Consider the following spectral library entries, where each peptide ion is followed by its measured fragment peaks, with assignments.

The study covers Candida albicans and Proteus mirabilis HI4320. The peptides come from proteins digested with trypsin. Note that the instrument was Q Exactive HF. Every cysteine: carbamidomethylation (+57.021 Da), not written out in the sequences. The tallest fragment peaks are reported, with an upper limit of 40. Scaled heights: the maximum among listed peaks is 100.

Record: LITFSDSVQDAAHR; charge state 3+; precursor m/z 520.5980
120.081 100 F immonium
129.102 51
130.087 21
136.075 35
141.102 29
147.113 45
153.066 12
159.091 25
170.092 21
171.113 8
173.092 11
175.119 33 y1
183.113 14
199.180 53 a2
218.096 12
221.128 58
227.175 12 b2
228.134 15
229.063 10
233.165 40
244.165 9
249.122 10
260.197 38
261.160 38
302.830 10
310.176 30
383.214 9 y3
394.175 12
407.266 11
425.203 14
454.252 28 y4
541.241 13
569.280 14 y5
694.377 9
697.336 24 y6
741.324 19
795.427 8
796.406 9 y7
883.436 12 y8
1085.499 20 y10
Reliability: 99%

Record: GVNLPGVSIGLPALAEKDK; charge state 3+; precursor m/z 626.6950
129.102 100 a2
141.065 10
147.113 12 y1
155.081 53 int(PG)
157.097 42 b2
169.061 10
169.097 11 int(PA)
173.128 9
183.112 10
186.087 15
199.180 18
200.139 25
226.119 11
226.154 15
230.078 9
254.149 24 int(PGV)
258.145 10 int(EK)
262.139 22 y2
271.139 72 b3
282.181 14 int(LPA)
301.114 35
323.171 27
330.164 11
341.181 18 int(PGVS)
353.218 10 int(PALA)
355.159 10
356.226 11
390.237 9 y3
409.206 14
436.255 10
482.262 10 int(PALAE)
486.291 16
590.314 14 y5
610.357 9 int(PALAEK)
703.397 9 y6
738.364 11
851.443 9
852.455 15
871.488 47 y8
1041.592 23 y10
Reliability: 99%

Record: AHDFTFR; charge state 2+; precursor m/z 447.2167
120.081 100 F immonium
129.102 43
130.087 17
136.076 8
136.087 51
147.113 28
158.092 22 y1-NH3
164.082 10
166.061 34
175.119 47 y1
181.109 63 a2
185.165 86
190.097 10
192.077 63
209.103 74 b2
213.159 9
221.129 17 int(FT-CO)
230.077 8
235.106 18 int(DF-CO)
248.160 8
249.123 10 int(FT)
253.092 24 int(HD)
263.102 10 int(DF)
287.171 8
305.156 12
305.181 36
306.120 10 b3-H2O
322.187 13 y2
324.131 9 b3
346.141 13 int(DFT-H2O)
364.152 13 int(DFT)
406.210 8 y3-NH3
420.207 22
423.233 10 y3
534.249 21
553.279 8 y4-NH3
570.304 76 y4
681.321 56
685.330 93 y5
794.399 8
Reliability: 99%